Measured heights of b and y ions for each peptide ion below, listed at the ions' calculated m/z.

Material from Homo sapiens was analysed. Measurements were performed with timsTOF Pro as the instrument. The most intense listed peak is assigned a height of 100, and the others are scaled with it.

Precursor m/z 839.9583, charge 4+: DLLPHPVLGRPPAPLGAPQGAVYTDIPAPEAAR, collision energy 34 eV
272.15 25 y5^2
317.19 2 y3
356.19 68 y7^2
412.73 26 y8^2
543.29 25 y5
576.31 25 b5
602.30 23 y11^2
614.33 16 y6
673.37 27 b6
682.40 22 b13^2
711.38 100 y7
772.44 15 b7
787.46 20 b15^2
824.46 5 y8
851.49 48 b17^2
885.52 10 b8
900.02 19 b18^2
939.49 20 y9
964.05 8 b19^2
992.56 19 b20^2
997.52 17 y20^2
1028.08 20 b21^2
1040.54 18 y10
1077.61 24 b22^2
1203.60 9 y11
1267.18 14 b25^2

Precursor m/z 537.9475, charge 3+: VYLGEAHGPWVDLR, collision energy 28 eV
263.14 42 b2
288.20 66 y2
525.78 58 y9^2
675.35 58 y12^2
688.38 66 y5
756.88 100 y13^2
785.43 41 y6
842.45 8 y7
1050.55 45 y9

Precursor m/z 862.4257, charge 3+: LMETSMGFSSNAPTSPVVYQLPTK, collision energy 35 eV
245.13 38 b2
248.16 49 y2
345.21 64 y3
374.17 68 b3
458.30 51 y4
475.22 45 b4
522.81 61 y9^2
562.25 78 b5
566.32 75 y10^2
586.36 50 y5
665.37 55 y12^2
693.29 63 b6
700.89 100 y13^2
749.42 32 y6
750.32 39 b7
757.91 38 y14^2
801.43 49 y15^2
844.95 41 y16^2
848.49 36 y7
897.38 45 b8
946.99 40 y18^2
947.56 40 y8
984.42 24 b9
1044.61 42 y9
1056.03 27 y20^2
1131.64 25 y10
1256.53 60 b12
1329.74 34 y12

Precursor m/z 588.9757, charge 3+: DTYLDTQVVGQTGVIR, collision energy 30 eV
288.20 29 y2
380.15 36 b3
387.27 14 y3
444.29 28 y4
464.78 22 y9^2
493.23 17 b4
528.81 23 y10^2
545.34 14 y5
608.26 28 b5
673.40 28 y6
709.30 22 b6
730.42 100 y7
829.49 22 y8
837.36 29 b7
928.56 23 y9
936.43 14 b8
1056.62 3 y10
1092.52 11 b10

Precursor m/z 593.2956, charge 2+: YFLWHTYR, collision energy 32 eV
311.14 30 b2
424.22 16 b3
439.23 14 y3
762.37 100 y5
848.41 3 b6
875.45 27 y6
1022.52 3 y7

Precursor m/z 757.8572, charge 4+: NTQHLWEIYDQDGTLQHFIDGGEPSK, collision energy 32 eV
234.14 75 y2
331.20 50 y3
345.16 32 y7^2
455.21 57 b7^2
460.24 34 y4
481.22 53 b4
511.76 70 b8^2
517.26 11 y5
543.76 45 y10^2
574.28 59 y6
593.29 27 b9^2
594.30 86 b5
650.80 74 b10^2
664.34 26 y12^2
689.31 52 y7
714.83 49 b11^2
714.86 64 y13^2
743.37 80 y14^2
780.38 61 b6
800.85 39 b13^2
800.88 58 y15^2
802.39 29 y8
864.91 40 y16^2
909.42 100 b7
922.43 58 y17^2
949.46 43 y9
1003.96 27 y18^2
1022.51 50 b8
1086.52 46 y10
1185.57 28 b9
1327.66 5 y12

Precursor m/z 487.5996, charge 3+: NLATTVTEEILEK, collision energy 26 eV
389.24 34 y3
400.22 95 b4
501.27 50 b5
631.37 100 y5
1061.57 72 y9

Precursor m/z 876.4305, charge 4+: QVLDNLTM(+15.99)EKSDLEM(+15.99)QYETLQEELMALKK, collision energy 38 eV
228.13 56 b2
456.25 49 b4
459.33 79 y4
570.29 67 b5
683.37 76 b6
703.45 81 y6
816.89 30 b14^2
832.50 18 y7
931.46 100 b8
935.97 94 y15^2
961.54 77 y8
1057.03 50 y17^2
1060.50 54 b9
1432.77 34 y12

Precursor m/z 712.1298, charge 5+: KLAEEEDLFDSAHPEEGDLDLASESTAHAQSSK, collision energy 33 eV
313.22 37 b3
321.18 54 y3
442.27 42 b4
449.24 24 y4
458.73 36 y9^2
520.27 30 y5
566.77 55 y11^2
571.31 21 b5
602.28 54 y12^2
657.33 27 y6
658.83 100 y13^2
700.35 49 b6
716.34 37 y14^2
728.37 32 y7
815.38 22 b7
829.42 22 y8
858.91 36 y17^2
916.45 19 y9
920.92 27 b16^2
928.46 21 b8
949.43 32 b17^2
1006.94 46 b18^2
1075.53 24 b9
1121.00 46 b20^2
1132.52 55 y11
1203.56 25 y12
1431.67 27 y14

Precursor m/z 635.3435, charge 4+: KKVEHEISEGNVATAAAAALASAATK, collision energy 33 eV
248.16 30 y2
311.69 66 b5^2
319.20 14 y3
331.20 56 y7^2
376.21 54 b6^2
390.23 25 y4
432.75 68 b7^2
437.75 42 y10^2
476.27 34 b8^2
477.27 26 y5
548.30 61 y6
559.31 21 y13^2
569.30 62 b10^2
622.37 28 b5
626.32 85 b11^2
644.37 72 y15^2
661.39 100 y7
675.85 33 b12^2
711.37 32 b13^2
732.43 100 y8
751.41 28 b6
761.90 28 b14^2
794.42 14 y18^2
797.42 61 b15^2
803.46 59 y9
832.93 70 b16^2
864.49 5 b7
868.45 46 b17^2
874.50 13 y10
894.48 25 y20^2
903.97 30 b18^2
945.54 20 y11
951.53 27 b8
1016.57 25 y12
1117.62 28 y13
1137.59 4 b10
1205.63 14 y25^2

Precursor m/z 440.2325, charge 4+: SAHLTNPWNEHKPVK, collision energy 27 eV
255.64 65 b5^2
296.14 100 b3
343.23 42 y3
409.22 56 b4
426.24 38 y7^2
471.33 55 y4
510.27 50 b5
511.25 55 b9^2
567.81 52 y9^2
608.39 66 y5
624.31 48 b6
737.43 59 y6
851.47 51 y7
1037.55 39 y8

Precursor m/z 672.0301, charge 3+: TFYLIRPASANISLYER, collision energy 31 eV
390.72 17 y6^2
397.73 22 b6^2
412.19 20 b3
467.22 38 y3
525.27 22 b4
525.29 21 b9^2
580.31 36 y4
610.82 22 y11^2
617.83 21 b11^2
638.35 21 b5
667.34 68 y5
688.87 24 y12^2
745.41 27 y13^2
780.43 20 y6
794.46 13 b6
801.95 58 y14^2
883.48 100 y15^2
894.47 10 y7
957.02 36 y16^2
962.55 17 b8
1049.58 19 b9
1052.54 6 y9
1120.61 23 b10
1123.57 10 y10
1220.63 15 y11
1234.66 12 b11

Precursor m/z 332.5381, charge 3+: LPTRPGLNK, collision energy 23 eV
261.16 40 y2
393.24 68 y7^2
441.76 83 y8^2
528.31 100 y5
622.37 32 b6
684.42 22 y6
785.46 35 y7

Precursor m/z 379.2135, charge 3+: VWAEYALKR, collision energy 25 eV
303.21 100 y2
325.70 29 y5^2
357.19 49 b3
416.30 53 y3
486.23 58 b4
487.34 49 y4
650.40 22 y5
779.44 58 y6
850.48 51 y7